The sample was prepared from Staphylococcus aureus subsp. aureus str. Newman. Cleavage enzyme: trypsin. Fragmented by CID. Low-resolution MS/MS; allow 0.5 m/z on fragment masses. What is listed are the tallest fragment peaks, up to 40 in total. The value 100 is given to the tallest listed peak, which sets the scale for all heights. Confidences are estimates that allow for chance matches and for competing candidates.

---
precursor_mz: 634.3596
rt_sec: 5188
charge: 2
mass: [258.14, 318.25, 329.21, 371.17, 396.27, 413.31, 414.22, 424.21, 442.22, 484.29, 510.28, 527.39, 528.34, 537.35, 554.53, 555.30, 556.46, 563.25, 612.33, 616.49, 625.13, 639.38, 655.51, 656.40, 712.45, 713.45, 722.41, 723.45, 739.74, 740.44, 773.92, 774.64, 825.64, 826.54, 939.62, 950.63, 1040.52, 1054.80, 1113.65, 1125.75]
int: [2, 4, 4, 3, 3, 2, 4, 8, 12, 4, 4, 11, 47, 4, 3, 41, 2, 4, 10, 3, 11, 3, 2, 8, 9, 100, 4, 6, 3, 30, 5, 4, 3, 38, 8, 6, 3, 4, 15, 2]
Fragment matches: 713.45 = y6, 528.34 = y4, 555.30 = b6, 826.54 = y7, 740.44 = b8, 1113.65 = b11, 442.22 = b5, 625.13 = precursor-H2O 2+, 527.39 = a6, 612.33 = b7, 712.45 = a8, 656.40 = y5, 939.62 = y8, 424.21 = b5-H2O, 950.63 = b10, 723.45 = b8-NH3, 722.41 = b8-H2O, 537.35 = b6-H2O, 329.21 = b4, 318.25 = y2, 510.28 = y4-H2O, 639.38 = y5-NH3, 1125.75 = y10, 556.46 = b6 13C, 413.31 = y3-H2O
Possible sequences: {"AAADLLGQPLYK(+8)": "99%"}
Modifications: a heavy SILAC label on K12
Chemical formula: C52[13C]6H94N12[15N]2O17
Error: -1.3 ppm
Intensity explained: 89%
Bond coverage: 8 of 11
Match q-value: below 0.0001
Protein: Enolase (eno, A6QF85)
Protein positions: 123-134
Organism: Staphylococcus aureus
Precursor neutral mass: 1266.705 Da
Residues whose order the peaks leave open: A3-D4, P9-L10